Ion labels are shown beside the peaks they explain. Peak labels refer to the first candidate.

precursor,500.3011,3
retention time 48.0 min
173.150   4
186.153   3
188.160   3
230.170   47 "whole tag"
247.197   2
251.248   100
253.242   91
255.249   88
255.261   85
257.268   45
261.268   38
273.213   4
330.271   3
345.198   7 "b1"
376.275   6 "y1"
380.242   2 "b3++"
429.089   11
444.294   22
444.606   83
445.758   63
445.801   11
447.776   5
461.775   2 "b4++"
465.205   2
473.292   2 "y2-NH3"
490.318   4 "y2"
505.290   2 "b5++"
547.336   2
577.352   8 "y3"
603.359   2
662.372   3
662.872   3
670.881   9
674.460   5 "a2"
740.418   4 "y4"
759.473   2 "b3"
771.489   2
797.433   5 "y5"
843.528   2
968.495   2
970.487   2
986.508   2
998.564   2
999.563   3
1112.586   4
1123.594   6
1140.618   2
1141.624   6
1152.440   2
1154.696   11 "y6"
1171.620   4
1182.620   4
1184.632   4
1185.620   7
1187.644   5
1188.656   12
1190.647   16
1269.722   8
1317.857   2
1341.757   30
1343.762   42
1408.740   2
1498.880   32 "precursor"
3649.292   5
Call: [+229.1629]-DK[+229.1629]GYSNK[+229.1629] (90%)
Formula: C58[13C]12H114N13[15N]3O19 | Precursor mass error: +3.7 ppm | Bonds covered: 6 of 6 | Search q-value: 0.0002 | Taxon: Cyprinodon variegatus | Stretches of unproven order: none

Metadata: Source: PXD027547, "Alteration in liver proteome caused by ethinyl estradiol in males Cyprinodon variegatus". Organism(s): Cyprinodon variegatus. Peptides were generated by digestion with trypsin. What were the spectra measured on? LTQ Orbitrap Elite.